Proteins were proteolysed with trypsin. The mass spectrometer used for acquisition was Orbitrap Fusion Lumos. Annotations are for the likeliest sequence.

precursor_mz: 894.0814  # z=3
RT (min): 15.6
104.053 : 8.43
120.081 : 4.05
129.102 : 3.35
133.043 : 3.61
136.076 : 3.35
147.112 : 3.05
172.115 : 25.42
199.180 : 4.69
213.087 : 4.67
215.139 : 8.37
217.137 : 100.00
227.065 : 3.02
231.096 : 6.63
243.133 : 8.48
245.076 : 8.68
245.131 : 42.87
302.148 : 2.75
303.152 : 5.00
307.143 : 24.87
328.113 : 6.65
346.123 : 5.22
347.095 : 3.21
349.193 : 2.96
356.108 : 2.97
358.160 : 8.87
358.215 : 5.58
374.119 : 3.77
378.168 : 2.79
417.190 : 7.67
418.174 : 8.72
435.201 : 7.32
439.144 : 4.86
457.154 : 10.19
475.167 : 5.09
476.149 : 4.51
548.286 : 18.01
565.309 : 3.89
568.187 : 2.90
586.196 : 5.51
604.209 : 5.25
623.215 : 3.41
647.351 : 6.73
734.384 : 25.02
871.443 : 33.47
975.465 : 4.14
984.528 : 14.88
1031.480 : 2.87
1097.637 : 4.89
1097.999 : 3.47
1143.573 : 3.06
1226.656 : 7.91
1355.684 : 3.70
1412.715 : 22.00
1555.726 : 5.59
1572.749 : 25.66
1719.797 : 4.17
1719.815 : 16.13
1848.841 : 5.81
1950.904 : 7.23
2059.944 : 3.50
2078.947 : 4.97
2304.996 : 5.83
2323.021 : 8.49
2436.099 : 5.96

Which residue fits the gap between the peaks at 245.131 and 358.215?
Between the peaks lies a gap of 113.084, matching leucine or isoleucine (L/I), for which the residue mass is 113.084.

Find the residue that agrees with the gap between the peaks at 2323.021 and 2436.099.
The spacing of 113.078 matches leucine or isoleucine (L/I), whose residue mass is 113.084.

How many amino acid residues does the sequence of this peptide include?
22 residues long.

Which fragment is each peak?
* 147.112 = y1+
* 307.143 = y2+
* 435.201 = y3+
* 548.286 = y4+
* 647.351 = y5+
* 734.384 = y6+
* 871.443 = y7+
* 984.528 = y8+
* 1226.656 = y10+
* 1355.684 = y11+
* 1412.715 = y12+
* 1572.749 = y13+
* 1719.815 = y14+
* 975.465 = y16++
* 2078.947 = y17+
* 2323.021 = y19+
* 2436.099 = y20+
* 245.131 = b2+
* 358.215 = b3+
* 129.102 = y1-H2O+
* 417.190 = y3-H2O+
* 418.174 = y3-NH3+
* 1555.726 = y13-NH3+
* 2304.996 = y19-H2O+
* 217.137 = a2+
* 213.087 = internal ET-H2O
* 215.139 = internal IE-CO
* 227.065 = internal ED-H2O
* 231.096 = internal ET
* 243.133 = internal IE
* 245.076 = internal ED
* 328.113 = internal DET-H2O
* 346.123 = internal DET
* 356.108 = internal EDE-H2O
* 358.160 = internal IED
* 374.119 = internal EDE
* 378.168 = internal TEF
* 475.167 = internal EDET
* 104.053 = immonium M
* 120.081 = immonium F
* 133.043 = immonium C(cam)

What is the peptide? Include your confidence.
MIIEDETEFC(+57.02)GEELLHSVLQC(+57.02)K
Probability: 99%
Next best: -

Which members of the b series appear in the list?
b2 and b3.

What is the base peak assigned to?
The ion a2+ gives the peak at m/z 217.137; it corresponds to the first 2 residues (MI), charge 1+, minus CO.

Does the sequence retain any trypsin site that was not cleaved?
None were missed.

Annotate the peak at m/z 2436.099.
m/z 2436.099, ion y20+, the last 20 residues (IEDETEFCGEELLHSVLQCK), charge 1+.